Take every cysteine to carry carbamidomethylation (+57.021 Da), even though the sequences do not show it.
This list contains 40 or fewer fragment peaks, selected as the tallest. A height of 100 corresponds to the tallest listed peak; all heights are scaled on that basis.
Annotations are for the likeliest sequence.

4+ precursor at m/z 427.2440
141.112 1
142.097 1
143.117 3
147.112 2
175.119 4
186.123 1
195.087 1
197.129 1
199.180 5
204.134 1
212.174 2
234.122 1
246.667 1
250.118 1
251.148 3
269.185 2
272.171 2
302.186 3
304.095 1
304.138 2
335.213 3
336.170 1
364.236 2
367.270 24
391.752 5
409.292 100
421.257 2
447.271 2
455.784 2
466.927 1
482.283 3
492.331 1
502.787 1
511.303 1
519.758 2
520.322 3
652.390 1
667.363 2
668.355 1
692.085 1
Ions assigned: 175.119: y1 | 272.171: y2 | 335.213: y6^2 | 391.752: y7^2 | 455.784: y8^2 | 364.236: b3 | 421.257: b4 | 520.322: b5 | 667.363: b6 | 482.283: y4-NH3 | 652.390: y6-NH3 | 447.271: y8-NH3^2 | 511.303: y9-H2O^2 | 199.180: a2 | 492.331: a5
Peptide: LLHGVM(ox)EQLGIARPR, probability 0.99
PTMs: oxidation on M6; Precursor mass error: +0.7 ppm; Share of listed intensity explained: 19%; Cleavages seen: 9 of 14; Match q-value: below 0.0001; From protein: Neuroendocrine protein 7B2 (SCG5, A0A3S5ZPW1); Species: Bos taurus; Precursor neutral mass: 1704.947 Da

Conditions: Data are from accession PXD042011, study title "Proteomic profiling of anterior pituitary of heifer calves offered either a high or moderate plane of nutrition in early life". The sample was obtained from Bos taurus. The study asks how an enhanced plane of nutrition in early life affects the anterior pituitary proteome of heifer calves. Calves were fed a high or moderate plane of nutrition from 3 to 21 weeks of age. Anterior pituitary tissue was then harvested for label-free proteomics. The sample: material: anterior pituitary; time: 21 weeks of age. Proteins were subjected to digestion with trypsin. Instrument = Q Exactive HF; fragmentation = HCD.